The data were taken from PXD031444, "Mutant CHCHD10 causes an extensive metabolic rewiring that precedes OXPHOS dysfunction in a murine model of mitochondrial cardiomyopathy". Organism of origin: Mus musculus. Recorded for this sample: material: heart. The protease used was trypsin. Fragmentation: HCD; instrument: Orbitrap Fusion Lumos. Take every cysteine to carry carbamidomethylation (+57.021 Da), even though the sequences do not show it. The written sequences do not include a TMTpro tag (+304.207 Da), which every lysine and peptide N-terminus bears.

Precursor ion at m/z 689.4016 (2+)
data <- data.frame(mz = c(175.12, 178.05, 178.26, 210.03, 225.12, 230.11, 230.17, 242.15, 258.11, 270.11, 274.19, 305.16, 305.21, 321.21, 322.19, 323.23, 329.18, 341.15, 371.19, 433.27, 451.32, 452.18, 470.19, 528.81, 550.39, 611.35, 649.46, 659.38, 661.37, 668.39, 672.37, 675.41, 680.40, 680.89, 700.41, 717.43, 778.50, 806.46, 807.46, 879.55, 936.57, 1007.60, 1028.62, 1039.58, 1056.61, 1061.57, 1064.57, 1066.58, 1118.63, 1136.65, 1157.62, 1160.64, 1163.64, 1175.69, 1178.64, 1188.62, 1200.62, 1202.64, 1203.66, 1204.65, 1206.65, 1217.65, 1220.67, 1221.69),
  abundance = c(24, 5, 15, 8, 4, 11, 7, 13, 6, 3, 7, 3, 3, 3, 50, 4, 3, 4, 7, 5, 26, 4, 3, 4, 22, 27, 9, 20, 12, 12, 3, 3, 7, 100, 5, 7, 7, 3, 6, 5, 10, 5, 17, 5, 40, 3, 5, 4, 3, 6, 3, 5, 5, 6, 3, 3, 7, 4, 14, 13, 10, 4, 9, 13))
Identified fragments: y1 (175.12), y2-NH3 (305.16), intact tag (305.21), y2 (322.19), b1 (433.27), b6 2+ (528.81), y5 (661.37), parent-H2O 2+ (680.40), parent-NH3 2+ (680.89), b3-NH3 (700.41), b3 (717.43), a6 (1028.62), b6-NH3 (1039.58), b6 (1056.61)
Candidate: QQRPLEFR, 85%
Mods: only the fixed ones
Calculated mass: 1376.7849 Da
Intensity explained: 42%
Protein's organism: Mus musculus